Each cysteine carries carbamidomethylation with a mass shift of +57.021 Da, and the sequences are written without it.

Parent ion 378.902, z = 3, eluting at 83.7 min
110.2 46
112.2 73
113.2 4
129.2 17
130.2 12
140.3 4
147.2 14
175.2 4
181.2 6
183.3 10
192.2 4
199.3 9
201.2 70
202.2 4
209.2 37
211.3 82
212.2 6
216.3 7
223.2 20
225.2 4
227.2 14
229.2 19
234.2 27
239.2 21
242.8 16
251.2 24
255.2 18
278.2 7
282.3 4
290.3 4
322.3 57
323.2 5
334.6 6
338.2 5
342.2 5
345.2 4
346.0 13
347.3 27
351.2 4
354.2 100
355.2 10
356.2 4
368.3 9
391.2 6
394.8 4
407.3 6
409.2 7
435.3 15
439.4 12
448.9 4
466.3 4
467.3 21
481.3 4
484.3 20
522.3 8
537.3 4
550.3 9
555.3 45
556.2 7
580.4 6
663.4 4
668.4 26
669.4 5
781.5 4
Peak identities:
y1 +K	147.2
y2 +S	234.2
y3 +I	347.3
y4 +H	484.3
y4++	242.8
y5 +A	555.3
y5++	278.2
y6 +I	668.4
y7 +L	781.5
y7++	391.2
y8++ +D	448.9
b2 +[Delta:H(2)C(2)]-VL	239.2
b3 +D	354.2
b4 +L	467.3
b5 +I	580.4
b7++ +AH	394.8
y4-H2O	466.3
y5-H2O	537.3
a2	211.3
a4	439.4
immonium H	110.2
b3 isotope	355.2
y5 isotope	556.2
y6 isotope	669.4
Likeliest peptide: [Delta:H(2)C(2)]-VLDLIAHISK (prob. 85%)
Modified residues: an acetaldehyde adduct on the N-terminus | Intensity explained: 49% | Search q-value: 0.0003 | Measured neutral mass: 1133.684 Da | Order taken from the database: V1-L2

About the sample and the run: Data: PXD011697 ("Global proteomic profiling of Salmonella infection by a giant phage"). The material is from Salmonella phage SPN3US. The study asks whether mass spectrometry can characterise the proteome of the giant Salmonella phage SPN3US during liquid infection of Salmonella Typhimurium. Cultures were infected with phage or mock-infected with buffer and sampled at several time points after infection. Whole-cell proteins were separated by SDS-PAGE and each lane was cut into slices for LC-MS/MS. Sample details: material: cells; medium: M9CA medium with glucose. enzyme=trypsin. The peptides were measured on Orbitrap Fusion Lumos. Fragment m/z values are accurate only to about 0.5.